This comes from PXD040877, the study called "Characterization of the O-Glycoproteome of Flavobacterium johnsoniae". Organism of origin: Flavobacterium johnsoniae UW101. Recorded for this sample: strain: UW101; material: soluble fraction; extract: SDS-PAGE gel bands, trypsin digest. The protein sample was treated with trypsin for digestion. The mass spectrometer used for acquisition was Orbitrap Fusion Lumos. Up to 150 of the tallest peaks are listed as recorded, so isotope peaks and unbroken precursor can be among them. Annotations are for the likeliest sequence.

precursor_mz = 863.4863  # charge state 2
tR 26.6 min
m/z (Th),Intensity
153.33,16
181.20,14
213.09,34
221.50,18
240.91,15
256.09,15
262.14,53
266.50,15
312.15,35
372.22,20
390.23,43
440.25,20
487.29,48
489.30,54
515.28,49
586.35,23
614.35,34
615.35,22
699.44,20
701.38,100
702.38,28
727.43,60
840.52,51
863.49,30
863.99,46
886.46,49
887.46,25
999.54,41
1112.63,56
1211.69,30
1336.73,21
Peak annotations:
  213.09 internal PD
  262.14 y2
  312.15 internal PDV
  372.22 y3-H2O
  390.23 y3
  440.25 internal PDVK
  487.29 a5
  489.30 y4
  515.28 b5
  586.35 a6
  614.35 b6
  615.35 b6+i
  699.44 a7
  701.38 y6
  702.38 y6+i
  727.43 b7
  840.52 b8
  863.49 prec(2+)
  863.99 prec(2+)+i
  886.46 y8
  887.46 y8+i
  999.54 y9
  1112.63 y10
  1211.69 y11
  1336.73 b13
ID: KGSEIVLIGQPDVKDK 99%
Mods: none
Intensity explained: 91%
Bonds covered: 8 of 15
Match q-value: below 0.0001
Measured neutral mass: 1724.958 Da
Stretches of unproven order: K1-I5, G9-Q10, P11-D12, D15-K16